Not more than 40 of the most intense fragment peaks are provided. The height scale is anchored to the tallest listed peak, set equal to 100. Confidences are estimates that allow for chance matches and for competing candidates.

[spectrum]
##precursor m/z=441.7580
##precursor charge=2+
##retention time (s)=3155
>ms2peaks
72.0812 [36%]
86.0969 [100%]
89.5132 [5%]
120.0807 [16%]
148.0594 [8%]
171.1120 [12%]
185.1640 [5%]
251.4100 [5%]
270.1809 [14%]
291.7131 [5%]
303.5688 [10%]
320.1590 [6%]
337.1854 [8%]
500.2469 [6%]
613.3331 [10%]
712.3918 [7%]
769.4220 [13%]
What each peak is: 337.19 y2 +W[Trp->Kynurenin]K, 500.25 y3 +Y, 613.33 y4 +L, 712.39 y5 +V, 769.42 y6 +G, 171.11 b2 +LG, 270.18 b3 +V, 320.16 y2-NH3, 72.08 immonium V, 86.10 immonium L/I
Peptide candidates:
1) LGVLYW[Trp->Kynurenin]K (0.90)
Modifications: oxidation to kynurenine on W6; Monoisotopic mass: 881.5011 Da; Precursor error: +0.4 ppm; Explained intensity: 80%; Cleavages seen: 5 of 6; Observed mass: 881.501 Da; Order not shown by the fragments: W6-K7

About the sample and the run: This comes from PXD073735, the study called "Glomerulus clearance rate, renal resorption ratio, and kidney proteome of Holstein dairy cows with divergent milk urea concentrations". This one is from Bos taurus. The sample: strain: German Holstein; material: kidney cortex and medulla; medium: total mixed ration, 15% crude protein. The digestion used trypsin. Acquisition was done on Q Exactive HF.